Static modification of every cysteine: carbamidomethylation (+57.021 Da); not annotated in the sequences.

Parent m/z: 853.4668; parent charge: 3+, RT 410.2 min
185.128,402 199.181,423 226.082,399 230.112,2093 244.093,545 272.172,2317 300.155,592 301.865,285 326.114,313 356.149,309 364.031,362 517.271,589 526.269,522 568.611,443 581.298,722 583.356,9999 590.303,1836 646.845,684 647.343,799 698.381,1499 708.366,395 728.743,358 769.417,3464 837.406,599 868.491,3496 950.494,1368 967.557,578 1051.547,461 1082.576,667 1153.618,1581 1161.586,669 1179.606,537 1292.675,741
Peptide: ITHEINELTQIIADVVADPTLPR (prob. 0.99)
PTMs: none
Chemical formula: C113H188N30O37
Intensity explained: 94%
Backbone bonds with an ion: 14 of 22
Protein match: DNA-directed RNA polymerase subunit (TRIADDRAFT_19600, B3RJJ7)
Residues: 62-84
Fragment ions: internal IA (185.128); internal NE-H2O (226.082); internal TQ (230.112); internal NE (244.093); y2+ (272.172); internal IAD (300.155); b9-H2O++ (517.271); b9++ (526.269); b10-H2O++ (581.298); y5+ (583.356); b10++ (590.303); b11++ (646.845); b11++ isotope (647.343); y6+ (698.381); b6+ (708.366); y7+ (769.417); b7+ (837.406); y8+ (868.491); b8+ (950.494); y9+ (967.557); b9+ (1051.547); y10+ (1082.576); y11+ (1153.618); b10-H2O+ (1161.586); b10+ (1179.606); b11+ (1292.675)

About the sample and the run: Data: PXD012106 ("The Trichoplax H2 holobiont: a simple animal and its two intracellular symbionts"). Source species: Trichoplax sp. H2. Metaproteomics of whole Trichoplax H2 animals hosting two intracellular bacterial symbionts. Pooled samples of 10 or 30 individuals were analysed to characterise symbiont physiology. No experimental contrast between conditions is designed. FASP digestion of pooled Trichoplax (10 or 30 animals), 0.8-3 ug peptide, nanoLC 75 cm C18 column with 460 min gradient, Q Exactive Plus. Experimental condition: material: whole animals. Enzyme used for proteolysis: trypsin. Dissociation method: HCD.